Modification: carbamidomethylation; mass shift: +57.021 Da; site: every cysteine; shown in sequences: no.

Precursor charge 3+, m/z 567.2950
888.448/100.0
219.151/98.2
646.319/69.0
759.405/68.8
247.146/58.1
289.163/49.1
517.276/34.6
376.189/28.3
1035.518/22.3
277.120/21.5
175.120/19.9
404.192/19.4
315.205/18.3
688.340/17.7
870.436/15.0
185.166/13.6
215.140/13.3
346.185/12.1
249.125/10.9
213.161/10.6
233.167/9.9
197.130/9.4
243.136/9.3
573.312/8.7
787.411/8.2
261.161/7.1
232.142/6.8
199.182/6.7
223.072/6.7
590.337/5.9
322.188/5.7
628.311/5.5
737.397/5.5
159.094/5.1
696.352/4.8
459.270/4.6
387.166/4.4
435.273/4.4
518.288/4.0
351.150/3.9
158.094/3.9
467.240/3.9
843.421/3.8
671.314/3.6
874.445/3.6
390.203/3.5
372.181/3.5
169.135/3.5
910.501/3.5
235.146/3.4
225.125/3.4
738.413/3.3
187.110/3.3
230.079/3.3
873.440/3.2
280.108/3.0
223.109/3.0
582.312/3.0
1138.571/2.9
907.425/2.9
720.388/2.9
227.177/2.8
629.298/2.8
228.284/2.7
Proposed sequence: IVVSYSTYVDNIGNR
Chance of being right: 98%
Monoisotopic mass: 1698.8577 Da
Error: +3.2 ppm
Species: Bombyx mori
Precursor neutral mass: 1698.863 Da
Stretches of unproven order: I1-V2, V3-Y8
Peaks accounted for: y1+ 175.12; y2+ 289.16; y3+ 346.19; y4+ 459.27; y5+ 573.31; y6+ 688.34; y7+ 787.41; b2+ 213.16; y1-NH3+ 158.09; y6-NH3+ 671.31; a2+ 185.17
Likely interfering peptide: VFEIEIDGGR [z=2] - y2+ 232.14; b2+ 247.15; b3+ 376.19; y4+ 404.19; y5+ 517.28; y6+ 646.32; y7+ 759.41; y8+ 888.45; y9+ 1035.52

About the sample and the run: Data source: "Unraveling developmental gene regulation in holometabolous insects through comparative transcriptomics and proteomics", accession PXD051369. The sample was taken from Bombyx mori. Sample details: material: whole animal; time: egg, freshly laid (white); stage: egg. Digest: trypsin. MS2 spectra: HCD, acquired on Orbitrap Exploris 480.